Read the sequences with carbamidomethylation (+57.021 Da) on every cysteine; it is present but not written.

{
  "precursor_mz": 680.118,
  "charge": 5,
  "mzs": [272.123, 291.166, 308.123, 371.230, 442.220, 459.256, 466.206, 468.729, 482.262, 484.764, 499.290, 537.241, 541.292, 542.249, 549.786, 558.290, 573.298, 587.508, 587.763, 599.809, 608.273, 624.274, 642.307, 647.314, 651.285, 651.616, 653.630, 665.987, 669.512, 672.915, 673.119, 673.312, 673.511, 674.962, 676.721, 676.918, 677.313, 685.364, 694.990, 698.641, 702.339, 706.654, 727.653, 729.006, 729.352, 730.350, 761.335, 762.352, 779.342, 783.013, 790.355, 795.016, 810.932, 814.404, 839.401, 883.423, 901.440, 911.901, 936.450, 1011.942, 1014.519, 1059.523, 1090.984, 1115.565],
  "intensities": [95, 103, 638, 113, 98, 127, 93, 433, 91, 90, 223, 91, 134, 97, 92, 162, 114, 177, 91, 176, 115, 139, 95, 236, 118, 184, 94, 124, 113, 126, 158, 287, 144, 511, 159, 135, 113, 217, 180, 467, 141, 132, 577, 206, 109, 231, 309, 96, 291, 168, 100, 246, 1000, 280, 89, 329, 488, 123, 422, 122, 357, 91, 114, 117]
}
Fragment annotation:
291.166: y3
459.256: y5
573.298: y6
702.339: y7
839.401: y8
936.450: y9
468.729: y9(2+)
542.249: y10(2+)
647.314: y12(2+)
779.342: y14(2+)
911.901: y17(2+)
608.273: y17(3+)
651.285: y18(3+)
1011.942: y19(2+)
674.962: y19(3+)
698.641: y20(3+)
1090.984: y21(2+)
727.653: y21(3+)
761.335: y22(3+)
795.016: y23(3+)
371.230: b3
499.290: b4
685.364: b5
814.404: b6
901.440: b7
1014.519: b8
1115.565: b9
558.290: b9(2+)
730.350: y14-H3PO4(2+)
482.262: b4-NH3
599.809: b10-H2O(2+)
676.721: prec-NH3(5+)
272.123: int(AAE)
651.616: y18(3+) M+1
676.918: prec-NH3(5+) M+1
Top candidate: KEIQWESLTTSAAEGAHPS[+79.9663]PLM[+15.9949]PHENPASGK
P(correct): 99%
Modifications: phosphorylation on S19 and oxidation on M22
Monoisotopic mass: 3395.5493 Da
Matched intensity: 59%
Protein: G-protein coupled receptor 143 (GPR143, P51810)
Protein positions: 325-355
Measured neutral mass: 3395.554 Da
Stretches of unproven order: K1-I3, G15-H17, P18-S19, P20-L21, P27-A28, S29-K31

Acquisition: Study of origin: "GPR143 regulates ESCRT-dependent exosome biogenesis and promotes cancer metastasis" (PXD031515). Taxon: Homo sapiens. Instrument | Q Exactive.